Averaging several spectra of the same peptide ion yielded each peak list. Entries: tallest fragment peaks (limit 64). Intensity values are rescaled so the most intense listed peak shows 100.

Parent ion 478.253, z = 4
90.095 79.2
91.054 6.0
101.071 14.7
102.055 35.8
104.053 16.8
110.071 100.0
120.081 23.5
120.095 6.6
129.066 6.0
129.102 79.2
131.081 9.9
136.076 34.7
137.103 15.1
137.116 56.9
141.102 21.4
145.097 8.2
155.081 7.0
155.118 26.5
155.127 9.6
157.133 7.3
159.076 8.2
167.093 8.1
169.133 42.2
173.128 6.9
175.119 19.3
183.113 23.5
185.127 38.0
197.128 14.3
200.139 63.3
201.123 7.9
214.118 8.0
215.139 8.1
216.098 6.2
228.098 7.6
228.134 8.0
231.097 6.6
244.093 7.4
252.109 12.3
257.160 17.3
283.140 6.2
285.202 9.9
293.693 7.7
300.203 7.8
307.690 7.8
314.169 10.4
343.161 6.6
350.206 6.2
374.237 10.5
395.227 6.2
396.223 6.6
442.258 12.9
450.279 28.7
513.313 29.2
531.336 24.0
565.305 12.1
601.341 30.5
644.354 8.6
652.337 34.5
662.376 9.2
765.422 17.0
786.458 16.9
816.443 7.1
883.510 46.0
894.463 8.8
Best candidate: STVHN(+0.98)VEMKPGKGGQLAR
P(correct): 0.60
Alternatives: none found
Assignments:
| m/z | ion |
|---|---|
| 175.119 | y1 |
| 601.341 | y6 |
| 786.458 | y8 |
| 883.510 | y9 |
| 442.258 | y9^2 |
| 101.071 | immonium Q |
| 102.055 | immonium E |
| 104.053 | immonium M |
| 110.071 | immonium H |

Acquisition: Taxonomy: Escherichia coli. The method of fragmentation was HCD.